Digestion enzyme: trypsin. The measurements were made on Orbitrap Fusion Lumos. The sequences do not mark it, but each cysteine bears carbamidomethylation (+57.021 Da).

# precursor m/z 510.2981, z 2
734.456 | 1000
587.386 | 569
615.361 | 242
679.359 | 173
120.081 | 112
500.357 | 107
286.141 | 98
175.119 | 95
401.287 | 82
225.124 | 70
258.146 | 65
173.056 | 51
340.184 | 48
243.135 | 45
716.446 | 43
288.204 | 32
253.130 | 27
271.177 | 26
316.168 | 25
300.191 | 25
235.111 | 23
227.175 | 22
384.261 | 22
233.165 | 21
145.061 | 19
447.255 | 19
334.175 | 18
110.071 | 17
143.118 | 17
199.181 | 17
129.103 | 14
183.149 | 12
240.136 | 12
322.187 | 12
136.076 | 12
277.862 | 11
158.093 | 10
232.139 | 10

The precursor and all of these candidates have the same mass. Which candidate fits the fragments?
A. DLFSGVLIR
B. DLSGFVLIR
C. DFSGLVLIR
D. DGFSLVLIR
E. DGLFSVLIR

Final answer: E, DGLFSVLIR.

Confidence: 0.99
Peak annotations:
  120.081 immonium F
  145.061 a2
  158.093 y1-NH3
  173.056 b2
  175.119 y1
  199.181 internal-LI-CO
  227.175 internal-LI
  258.146 a3
  271.177 y2-NH3
  286.141 b3
  288.204 y2
  300.191 internal-SVL
  316.168 internal-FSV-H2O
  334.175 internal-FSV
  384.261 y3-NH3
  401.287 y3
  500.357 y4
  587.386 y5
  716.446 y6-H2O
  734.456 y6